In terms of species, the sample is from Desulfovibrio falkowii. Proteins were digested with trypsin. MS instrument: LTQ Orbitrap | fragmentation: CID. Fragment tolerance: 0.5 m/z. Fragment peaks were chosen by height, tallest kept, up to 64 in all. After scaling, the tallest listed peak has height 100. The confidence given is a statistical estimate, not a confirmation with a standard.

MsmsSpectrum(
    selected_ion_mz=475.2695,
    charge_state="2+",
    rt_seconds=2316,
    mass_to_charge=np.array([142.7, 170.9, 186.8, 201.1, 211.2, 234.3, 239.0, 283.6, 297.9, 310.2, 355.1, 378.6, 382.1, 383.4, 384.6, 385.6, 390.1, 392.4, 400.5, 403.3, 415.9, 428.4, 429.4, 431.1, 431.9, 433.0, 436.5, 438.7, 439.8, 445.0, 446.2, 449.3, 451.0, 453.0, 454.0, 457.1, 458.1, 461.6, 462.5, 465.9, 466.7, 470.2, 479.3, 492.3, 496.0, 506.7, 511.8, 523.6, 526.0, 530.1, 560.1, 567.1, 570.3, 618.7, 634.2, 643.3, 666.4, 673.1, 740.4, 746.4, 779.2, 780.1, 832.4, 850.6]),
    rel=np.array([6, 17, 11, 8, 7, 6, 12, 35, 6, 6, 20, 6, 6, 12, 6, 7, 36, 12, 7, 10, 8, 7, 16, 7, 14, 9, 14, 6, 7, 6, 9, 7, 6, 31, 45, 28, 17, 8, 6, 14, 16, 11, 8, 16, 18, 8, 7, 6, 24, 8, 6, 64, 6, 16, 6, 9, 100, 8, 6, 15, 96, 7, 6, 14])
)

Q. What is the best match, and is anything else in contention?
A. VAIVAGEYK
Certainty: 99%

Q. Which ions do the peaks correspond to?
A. 170.9 = b2; 310.2 = y2; 390.1 = y7^2; 454.0 = b5; 496.0 = y4; 567.1 = y5; 666.4 = y6; 779.2 = y7; 780.1 = y7 isotope; 832.4 = y8-H2O